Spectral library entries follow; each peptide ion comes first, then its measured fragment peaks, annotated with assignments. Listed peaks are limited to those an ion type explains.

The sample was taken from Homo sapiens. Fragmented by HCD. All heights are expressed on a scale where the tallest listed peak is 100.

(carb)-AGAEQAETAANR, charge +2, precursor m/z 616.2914
(101.072 15)(imm. Q) (102.056 17)(imm. E)
(115.051 11)(b1) (129.067 31)(internal GA)
(158.093 6)(y1-NH3) (172.072 66)(b2)
(175.120 26)(y1) (200.104 23)(internal QA)
(201.088 17)(internal AE) (240.099 13)(internal EQ-H2O)
(243.110 68)(b3) (258.110 36)(internal EQ)
(272.138 6)(y2-NH3) (289.163 10)(y2)
(311.136 16)(internal AEQ-H2O) (329.148 21)(internal AEQ)
(360.201 24)(y3) (372.151 13)(b4)
(421.711 10)(y8-H2O(2+)) (431.238 19)(y4)
(532.286 59)(y5) (571.250 6)(b6)
(643.320 12)(y6-H2O) (661.331 61)(y6)
(714.354 6)(y7-H2O) (732.368 100)(y7)
(842.416 13)(y8-H2O) (843.401 24)(y8-NH3)
(860.427 72)(y8) (971.458 14)(y9-H2O)
(989.468 35)(y9) (1117.536 15)(y11)
P(correct): 99%